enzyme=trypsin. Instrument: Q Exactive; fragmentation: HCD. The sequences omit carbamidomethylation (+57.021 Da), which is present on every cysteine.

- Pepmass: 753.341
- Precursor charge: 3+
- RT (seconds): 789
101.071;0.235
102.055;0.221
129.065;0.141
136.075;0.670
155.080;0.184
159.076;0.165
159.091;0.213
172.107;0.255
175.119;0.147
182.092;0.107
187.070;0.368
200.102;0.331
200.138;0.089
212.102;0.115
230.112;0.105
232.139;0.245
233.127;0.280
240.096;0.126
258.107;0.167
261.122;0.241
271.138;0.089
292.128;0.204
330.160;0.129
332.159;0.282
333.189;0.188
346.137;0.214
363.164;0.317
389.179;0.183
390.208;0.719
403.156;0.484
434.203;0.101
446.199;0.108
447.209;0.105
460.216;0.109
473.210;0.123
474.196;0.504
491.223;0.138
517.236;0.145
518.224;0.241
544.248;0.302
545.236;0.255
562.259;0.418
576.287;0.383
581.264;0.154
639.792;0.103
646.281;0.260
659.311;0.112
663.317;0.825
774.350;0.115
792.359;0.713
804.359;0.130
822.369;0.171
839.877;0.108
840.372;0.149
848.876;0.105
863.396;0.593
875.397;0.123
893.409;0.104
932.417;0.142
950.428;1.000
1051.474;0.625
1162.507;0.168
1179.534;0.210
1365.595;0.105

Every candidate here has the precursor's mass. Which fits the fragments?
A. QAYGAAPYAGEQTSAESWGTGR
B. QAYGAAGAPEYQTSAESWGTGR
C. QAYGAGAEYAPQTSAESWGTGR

A, namely QAYGAAPYAGEQTSAESWGTGR. The counts of b and y ions that match are 21 for A, 17 for B and 15 for C.

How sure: 99%
Assignments: 175.119 [y1 +R], 232.139 [y2 +G], 333.189 [y3 +T], 390.208 [y4 +G], 576.287 [y5 +W], 663.317 [y6 +S], 332.159 [y6²⁺], 792.359 [y7 +E], 863.396 [y8 +A], 1051.474 [y10 +TS], 1179.534 [y11 +Q], 1365.595 [y13 +GE], 848.876 [y16²⁺ +PYA], 200.102 [b2 +QA], 363.164 [b3 +Y], 491.223 [b5 +GA], 562.259 [b6 +A], 659.311 [b7 +P], 822.369 [b8 +Y], 893.409 [b9 +A], 950.428 [b10 +G], 774.350 [y7-H2O], 517.236 [y10-H2O²⁺], 1162.507 [y11-NH3], 581.264 [y11-H2O²⁺], 646.281 [y12-NH3²⁺], 839.877 [y16-H2O²⁺], 182.092 [b2-H2O], 346.137 [b3-NH3], 403.156 [b4-NH3], 473.210 [b5-H2O], 474.196 [b5-NH3], 544.248 [b6-H2O], 545.236 [b6-NH3], 804.359 [b8-H2O], 875.397 [b9-H2O], 932.417 [b10-H2O], 101.071 [a1], 172.107 [a2], 129.065 [int GA], 159.076 [int SA], 187.070 [int GE], 212.102 [int QT-H2O], 230.112 [int QT], 233.127 [int PY-CO], 240.096 [int EQ-H2O], 258.107 [int EQ], 261.122 [int PY], 292.128 [int AYG], 389.179 [int PYAG], 518.224 [int PYAGE], 102.055 [imm(E)], 136.075 [imm(Y)], 159.091 [imm(W)], 840.372 [y16-H2O²⁺ isotope]